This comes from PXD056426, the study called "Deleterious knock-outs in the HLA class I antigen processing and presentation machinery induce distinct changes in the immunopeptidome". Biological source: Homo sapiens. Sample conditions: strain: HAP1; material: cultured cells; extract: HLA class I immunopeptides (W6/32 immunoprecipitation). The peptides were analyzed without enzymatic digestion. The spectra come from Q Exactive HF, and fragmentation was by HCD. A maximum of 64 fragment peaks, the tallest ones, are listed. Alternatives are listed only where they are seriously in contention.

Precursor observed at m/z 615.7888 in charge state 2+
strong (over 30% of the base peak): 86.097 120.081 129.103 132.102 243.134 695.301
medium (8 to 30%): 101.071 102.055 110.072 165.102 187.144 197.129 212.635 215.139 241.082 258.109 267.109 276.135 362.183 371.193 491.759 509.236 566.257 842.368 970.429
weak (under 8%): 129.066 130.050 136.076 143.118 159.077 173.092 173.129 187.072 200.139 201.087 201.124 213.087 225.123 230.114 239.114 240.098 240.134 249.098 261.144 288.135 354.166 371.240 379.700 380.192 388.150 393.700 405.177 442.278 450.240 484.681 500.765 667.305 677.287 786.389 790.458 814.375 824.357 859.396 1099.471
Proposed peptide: HELEGEFQEL [secure, 99%]
Formula: C54H79N13O20 | Calculated mass: 1229.5564 Da | Precursor mass error: +5.4 ppm | Backbone bonds with an ion: 8 of 9 | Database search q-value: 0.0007
Peak annotations:
132.10	y1
261.14	y2
267.11	b2
380.19	b3
509.24	b4
566.26	b5
695.30	b6
842.37	b7
970.43	b8
1099.47	b9
243.13	y2-H2O
371.19	y3-H2O
249.10	b2-H2O
362.18	b3-H2O
677.29	b6-H2O
824.36	b7-H2O
239.11	a2
667.31	a6
814.38	a7
159.08	internal-EG-CO
187.07	internal-EG
230.11	internal-QE-CO
240.10	internal-QE-H2O
258.11	internal-QE
276.14	internal-FQ
405.18	internal-EFQ
86.10	imm(L/I)
101.07	imm(Q)
102.06	imm(E)
110.07	imm(H)
120.08	imm(F)